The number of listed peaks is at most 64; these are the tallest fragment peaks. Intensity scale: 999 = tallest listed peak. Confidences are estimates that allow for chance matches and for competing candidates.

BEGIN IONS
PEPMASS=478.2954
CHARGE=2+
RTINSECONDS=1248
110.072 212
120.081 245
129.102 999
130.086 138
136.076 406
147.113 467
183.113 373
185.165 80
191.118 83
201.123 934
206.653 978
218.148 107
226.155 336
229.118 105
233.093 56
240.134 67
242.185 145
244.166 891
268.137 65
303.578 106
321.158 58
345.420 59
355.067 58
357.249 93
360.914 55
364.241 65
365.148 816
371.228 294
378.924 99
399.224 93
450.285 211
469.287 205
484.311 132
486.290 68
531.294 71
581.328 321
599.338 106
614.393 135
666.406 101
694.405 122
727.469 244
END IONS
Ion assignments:
147.113  y1
244.166  y2
357.249  y3
486.290  y4
614.393  y5
727.469  y6
364.241  y6^2+
229.118  b2
599.338  b5
129.102  y1-18
130.086  y1-17
226.155  y2-18
581.328  b5-18
694.405  b6-18
201.123  a2
469.287  precursor-18^2+
371.228  int LKE
484.311  int LKEI
Best candidate: EVLKEIPK
Confidence in the match: 0.99
Modified residues: none
Calculated mass: 954.5750 Da
Error: +1.3 ppm
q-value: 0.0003
Protein's organism: Pyrococcus furiosus
Neutral mass: 954.576 Da

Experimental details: This one is from Pyrococcus furiosus. The sample: strain: HisOnly; material: His-tag affinity eluate from cell lysate; genotype: plasmid expressing 6xHis-tag only; treatment: pulldown bait: His-tag only (control); time: 12 hours growth; medium: half-strength SME with yeast extract, peptone, pyruvate; setting: 95 °C, anaerobic. Peptides were produced with trypsin as the protease. Which instrument? Q Exactive HF.